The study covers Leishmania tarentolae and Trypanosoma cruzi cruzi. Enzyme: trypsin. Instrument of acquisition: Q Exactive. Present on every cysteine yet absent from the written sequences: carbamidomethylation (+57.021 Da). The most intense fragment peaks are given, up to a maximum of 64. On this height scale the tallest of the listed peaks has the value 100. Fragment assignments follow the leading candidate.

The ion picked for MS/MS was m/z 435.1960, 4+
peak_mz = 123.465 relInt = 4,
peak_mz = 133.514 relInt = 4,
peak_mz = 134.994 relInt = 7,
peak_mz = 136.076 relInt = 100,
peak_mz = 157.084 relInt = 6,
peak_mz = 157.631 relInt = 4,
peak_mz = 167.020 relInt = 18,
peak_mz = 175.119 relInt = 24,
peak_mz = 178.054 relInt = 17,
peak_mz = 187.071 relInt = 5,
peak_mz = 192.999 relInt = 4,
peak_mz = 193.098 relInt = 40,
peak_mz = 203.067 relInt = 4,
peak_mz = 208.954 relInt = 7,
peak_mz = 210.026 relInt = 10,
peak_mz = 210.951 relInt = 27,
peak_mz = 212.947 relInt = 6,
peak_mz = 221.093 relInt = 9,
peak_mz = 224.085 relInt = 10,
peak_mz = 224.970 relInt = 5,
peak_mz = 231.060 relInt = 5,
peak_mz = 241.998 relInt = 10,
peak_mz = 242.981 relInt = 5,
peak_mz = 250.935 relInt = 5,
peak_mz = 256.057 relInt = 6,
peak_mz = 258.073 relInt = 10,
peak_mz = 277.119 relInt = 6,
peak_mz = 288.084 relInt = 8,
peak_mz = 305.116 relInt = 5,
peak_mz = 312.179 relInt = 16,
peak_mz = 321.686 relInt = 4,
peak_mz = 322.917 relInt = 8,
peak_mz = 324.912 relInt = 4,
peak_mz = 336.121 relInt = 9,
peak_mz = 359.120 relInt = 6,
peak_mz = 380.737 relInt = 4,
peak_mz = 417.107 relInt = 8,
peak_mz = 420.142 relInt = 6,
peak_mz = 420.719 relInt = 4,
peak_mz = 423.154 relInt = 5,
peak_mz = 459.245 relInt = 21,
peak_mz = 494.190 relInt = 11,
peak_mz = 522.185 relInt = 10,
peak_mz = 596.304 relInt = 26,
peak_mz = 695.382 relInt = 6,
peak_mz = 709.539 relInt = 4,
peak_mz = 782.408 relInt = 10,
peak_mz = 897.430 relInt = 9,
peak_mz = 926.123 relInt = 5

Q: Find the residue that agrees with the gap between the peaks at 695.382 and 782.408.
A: Observed difference: 87.026. Matching residue: serine (S). Residue mass: 87.032.

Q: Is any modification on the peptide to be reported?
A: Nope.

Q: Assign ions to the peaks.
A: 175.12 y1, 312.18 y2, 459.25 y3, 596.30 y4, 695.38 y5, 782.41 y6, 897.43 y7, 187.07 b2, 359.12 b4, 522.19 b5, 494.19 a5, 193.10 int. GY-CO, 203.07 int. DS, 221.09 int. GY, 231.06 int. DD, 288.08 int. DDG, 336.12 int. DGY, 423.15 int. GYDS, 136.08 imm Y

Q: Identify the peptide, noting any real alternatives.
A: ADDGYVGYDSVHFHR
ID confidence: 99%
Other candidates: nothing close

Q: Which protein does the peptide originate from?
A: Uncharacterized protein (LtaPh_2211700, A0A640KGL0, Leishmania tarentolae), residues 131 to 145.

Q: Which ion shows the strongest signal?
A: Assignment for m/z 136.076: imm Y, i.e. the immonium ion of tyrosine.

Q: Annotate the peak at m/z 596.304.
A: That's y4 at m/z 596.304, in other words the last 4 residues (HFHR), charge 1+.